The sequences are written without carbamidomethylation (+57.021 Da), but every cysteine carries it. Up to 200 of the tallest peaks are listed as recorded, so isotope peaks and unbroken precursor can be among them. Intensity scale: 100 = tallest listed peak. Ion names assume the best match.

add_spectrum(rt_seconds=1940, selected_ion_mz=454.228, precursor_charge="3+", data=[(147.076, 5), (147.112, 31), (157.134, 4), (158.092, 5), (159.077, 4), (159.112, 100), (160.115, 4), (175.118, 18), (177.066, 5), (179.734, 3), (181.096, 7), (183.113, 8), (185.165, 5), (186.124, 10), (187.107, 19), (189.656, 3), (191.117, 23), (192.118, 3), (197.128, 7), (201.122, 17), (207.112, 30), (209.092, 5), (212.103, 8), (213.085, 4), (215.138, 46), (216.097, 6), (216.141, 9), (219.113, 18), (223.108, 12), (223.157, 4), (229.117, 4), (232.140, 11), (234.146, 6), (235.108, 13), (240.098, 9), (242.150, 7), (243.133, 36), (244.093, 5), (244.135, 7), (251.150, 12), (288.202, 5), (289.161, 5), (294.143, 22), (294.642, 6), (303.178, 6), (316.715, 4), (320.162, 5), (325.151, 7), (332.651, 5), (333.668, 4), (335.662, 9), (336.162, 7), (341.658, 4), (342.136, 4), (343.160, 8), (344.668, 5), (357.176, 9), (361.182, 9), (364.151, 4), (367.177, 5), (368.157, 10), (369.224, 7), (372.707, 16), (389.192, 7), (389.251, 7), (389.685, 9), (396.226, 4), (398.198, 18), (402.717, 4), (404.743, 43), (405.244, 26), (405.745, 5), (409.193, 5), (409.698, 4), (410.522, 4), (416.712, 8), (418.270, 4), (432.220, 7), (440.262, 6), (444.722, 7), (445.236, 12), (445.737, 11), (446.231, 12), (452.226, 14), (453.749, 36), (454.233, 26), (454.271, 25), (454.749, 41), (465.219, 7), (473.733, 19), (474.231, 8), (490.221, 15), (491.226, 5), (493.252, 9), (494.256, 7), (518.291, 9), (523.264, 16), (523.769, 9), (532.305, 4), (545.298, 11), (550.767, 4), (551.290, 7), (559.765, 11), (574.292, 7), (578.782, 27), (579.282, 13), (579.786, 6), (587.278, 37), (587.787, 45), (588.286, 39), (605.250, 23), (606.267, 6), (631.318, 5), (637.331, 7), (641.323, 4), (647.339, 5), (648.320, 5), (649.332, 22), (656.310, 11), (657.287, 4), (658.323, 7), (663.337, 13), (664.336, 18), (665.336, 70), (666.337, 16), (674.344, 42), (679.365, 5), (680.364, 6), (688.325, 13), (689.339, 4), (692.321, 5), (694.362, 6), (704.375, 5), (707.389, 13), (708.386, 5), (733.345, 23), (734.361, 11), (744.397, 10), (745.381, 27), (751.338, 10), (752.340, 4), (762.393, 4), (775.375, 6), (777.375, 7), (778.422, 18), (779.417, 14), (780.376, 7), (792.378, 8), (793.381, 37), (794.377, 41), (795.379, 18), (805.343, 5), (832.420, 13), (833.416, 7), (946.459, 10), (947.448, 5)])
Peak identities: y1 (175.118) | y2 (232.140) | y3 (361.182) | y3²⁺ (181.096) | y4 (490.221) | y5 (605.250) | y6 (733.345) | y6²⁺ (367.177) | y7 (832.420) | y7²⁺ (416.712) | y8 (946.459) | y8²⁺ (473.733) | y9²⁺ (523.264) | y10²⁺ (587.787) | y11²⁺ (637.331) | b2 (187.107) | y1-NH3 (158.092) | y8-NH3²⁺ (465.219) | y10-H2O²⁺ (578.782) | a2 (159.112) | internal-EVN-H2O (325.151) | internal-EVN (343.160) | a2 13C (160.115) | y8²⁺ 13C (474.231) | y4 13C (491.226) | y9²⁺ 13C (523.769) | y10-H2O²⁺ 13C (579.282) | y10-H2O²⁺ 13C2 (579.786) | y10²⁺ 13C (588.286) | y7 13C (833.416)
Match: SVEVNVKDEEGR
Probability: 0.99
Explained intensity: 25%; Cleavages seen: 11 of 11; Source protein: Acyl-CoA-binding domain-containing protein 6 (Acbd6, G3H7I4); Location: 182-193; Measured neutral mass: 1359.662 Da

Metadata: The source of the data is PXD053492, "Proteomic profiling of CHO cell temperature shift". The analysed material came from Cricetulus griseus. The sample: strain: CHO-K1 (monoclonal antibody producing); material: cells; medium: SFM-II; treatment: temperature shift to 31 °C. Proteins were cut into peptides with trypsin. Peptides were fragmented with HCD and the spectra were recorded on Orbitrap Eclipse.